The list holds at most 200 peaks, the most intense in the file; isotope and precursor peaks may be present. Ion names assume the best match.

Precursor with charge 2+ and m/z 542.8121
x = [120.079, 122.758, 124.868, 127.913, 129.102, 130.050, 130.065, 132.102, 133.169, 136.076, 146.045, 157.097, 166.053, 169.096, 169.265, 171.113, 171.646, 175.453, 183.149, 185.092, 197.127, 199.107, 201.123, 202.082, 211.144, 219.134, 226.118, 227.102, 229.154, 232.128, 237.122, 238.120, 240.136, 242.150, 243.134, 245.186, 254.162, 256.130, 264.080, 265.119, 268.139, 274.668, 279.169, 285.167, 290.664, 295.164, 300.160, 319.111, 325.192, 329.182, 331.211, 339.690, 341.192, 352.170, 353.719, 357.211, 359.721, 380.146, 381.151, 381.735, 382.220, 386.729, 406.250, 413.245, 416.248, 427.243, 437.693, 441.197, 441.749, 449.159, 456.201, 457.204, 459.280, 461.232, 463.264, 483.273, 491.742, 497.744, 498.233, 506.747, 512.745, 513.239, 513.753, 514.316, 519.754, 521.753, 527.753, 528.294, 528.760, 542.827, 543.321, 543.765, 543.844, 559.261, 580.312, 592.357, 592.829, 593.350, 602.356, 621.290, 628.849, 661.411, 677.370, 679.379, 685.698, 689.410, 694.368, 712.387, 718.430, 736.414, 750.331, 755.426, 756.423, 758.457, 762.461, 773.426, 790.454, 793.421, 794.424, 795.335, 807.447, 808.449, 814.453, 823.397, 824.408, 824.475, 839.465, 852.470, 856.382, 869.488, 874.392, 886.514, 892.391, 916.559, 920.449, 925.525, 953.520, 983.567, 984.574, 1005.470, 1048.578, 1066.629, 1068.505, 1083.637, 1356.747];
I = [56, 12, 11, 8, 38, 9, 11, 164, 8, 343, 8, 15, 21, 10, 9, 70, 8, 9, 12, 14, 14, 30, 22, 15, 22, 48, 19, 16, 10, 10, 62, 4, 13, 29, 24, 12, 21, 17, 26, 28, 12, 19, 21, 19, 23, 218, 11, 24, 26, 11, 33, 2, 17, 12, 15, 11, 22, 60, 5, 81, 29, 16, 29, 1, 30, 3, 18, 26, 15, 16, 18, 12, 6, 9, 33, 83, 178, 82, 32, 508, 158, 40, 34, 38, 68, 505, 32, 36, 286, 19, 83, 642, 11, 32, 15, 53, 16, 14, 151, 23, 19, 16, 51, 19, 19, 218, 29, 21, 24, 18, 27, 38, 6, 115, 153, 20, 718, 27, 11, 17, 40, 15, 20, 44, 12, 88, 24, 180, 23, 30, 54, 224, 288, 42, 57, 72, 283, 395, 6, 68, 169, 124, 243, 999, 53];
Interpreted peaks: 132.10 is y1; 295.16 is y2; 602.36 is y5; 758.46 is y6; 886.51 is y7; 983.57 is y8; 199.11 is b2; 483.27 is b4; 580.31 is b5; 290.66 is b5++; 677.37 is b6; 790.45 is b7; 953.52 is b8; 869.49 is y7-NH3; 773.43 is b7-NH3; 386.73 is b7-H2O++; 171.11 is a2; 762.46 is a7; 925.53 is a8; 382.22 is internal-PQR; 689.41 is internal-PQRPPL; 136.08 is imm(Y); 984.57 is y8 13C
What it could be:
1. TPQRPPLYL (prob. 0.99)
Molecular formula: C51H81N13O13 | Precursor error: +1.8 ppm | Explained intensity: 33% | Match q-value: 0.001

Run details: Organism(s): Homo sapiens. Recorded for this sample: strain: C1R.B*07:02; material: B-lymphoblastoid cells; genotype: transfected with HLA-B*07:02; treatment: uninfected; extract: HLA class I peptides immunopurified with W6/32 antibody; fraction: pool 1. Measurement was carried out with no protease digestion. For these measurements the instrument was Q Exactive.